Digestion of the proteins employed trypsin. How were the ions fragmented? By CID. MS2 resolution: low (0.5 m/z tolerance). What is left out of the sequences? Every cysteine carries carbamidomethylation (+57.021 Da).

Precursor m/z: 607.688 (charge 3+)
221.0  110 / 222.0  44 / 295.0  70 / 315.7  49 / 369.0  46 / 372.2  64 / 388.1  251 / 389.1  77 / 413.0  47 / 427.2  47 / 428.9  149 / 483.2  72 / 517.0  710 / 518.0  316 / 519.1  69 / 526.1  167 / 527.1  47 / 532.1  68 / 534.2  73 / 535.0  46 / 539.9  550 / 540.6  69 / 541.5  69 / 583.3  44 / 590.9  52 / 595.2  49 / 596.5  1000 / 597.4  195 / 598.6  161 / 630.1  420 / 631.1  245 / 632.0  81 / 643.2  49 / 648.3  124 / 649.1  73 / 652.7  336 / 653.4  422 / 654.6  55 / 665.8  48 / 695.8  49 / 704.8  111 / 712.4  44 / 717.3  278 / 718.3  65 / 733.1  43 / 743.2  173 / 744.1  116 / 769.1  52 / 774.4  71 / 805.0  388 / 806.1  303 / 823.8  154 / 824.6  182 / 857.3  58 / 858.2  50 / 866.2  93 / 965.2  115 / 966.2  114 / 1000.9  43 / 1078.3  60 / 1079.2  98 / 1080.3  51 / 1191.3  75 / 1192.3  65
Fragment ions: 596.5 b12++ | 517.0 y4 | 539.9 b11++ | 653.4 b13++ | 630.1 y5 | 805.0 y15++ | 518.0 y4 iso1 | 717.3 b14++ | 388.1 y3 | 743.2 y6 | 526.1 b5 | 823.8 b16++ | 428.9 y7++ | 648.3 y12++ | 704.8 y13++ | 866.2 b9 | 389.1 y3 iso1 | 483.2 b10++ | 774.4 b15++ | 372.2 y6++ | 1078.3 b11 | 595.2 a6 | 413.0 b4 | 527.1 b5 iso1
Matches: {"LVAELPEGGVLLLENVR": 0.50, "LVAEIPEGGVLLLENVR": 0.50}
These differ only by I and L, which have the same mass.
Precursor neutral mass: 1820.042 Da